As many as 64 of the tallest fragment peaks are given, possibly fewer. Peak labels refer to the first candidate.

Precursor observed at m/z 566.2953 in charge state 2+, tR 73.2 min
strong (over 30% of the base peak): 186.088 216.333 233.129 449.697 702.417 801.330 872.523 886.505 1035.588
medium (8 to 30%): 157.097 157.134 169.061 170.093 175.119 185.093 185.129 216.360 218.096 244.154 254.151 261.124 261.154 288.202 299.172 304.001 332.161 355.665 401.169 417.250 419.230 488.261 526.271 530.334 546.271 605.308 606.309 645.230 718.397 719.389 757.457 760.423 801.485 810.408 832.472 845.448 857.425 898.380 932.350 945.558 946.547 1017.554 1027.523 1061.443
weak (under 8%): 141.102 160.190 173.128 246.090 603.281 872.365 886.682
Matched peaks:
mz,ion
175.119,y1
288.202,y2
417.250,y3
530.334,y4
757.457,y6
886.505,y7
1017.554,y8
246.090,b2
218.096,a2
Likeliest peptide: NMENLIELR
Conf.: fairly high
Other contenders: none in contention
PTMs: none
Chemical formula: C47H82N14O16S
Explained intensity: 11%
Bonds covered: 7 of 8
Species: Danio rerio
Order not fixed by the main ion series: N4-L5

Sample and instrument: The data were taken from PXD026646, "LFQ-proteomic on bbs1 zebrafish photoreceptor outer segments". The sample derives from Danio rerio. Proteins were proteolysed with trypsin. Instrument and fragmentation method: Q Exactive HF, HCD.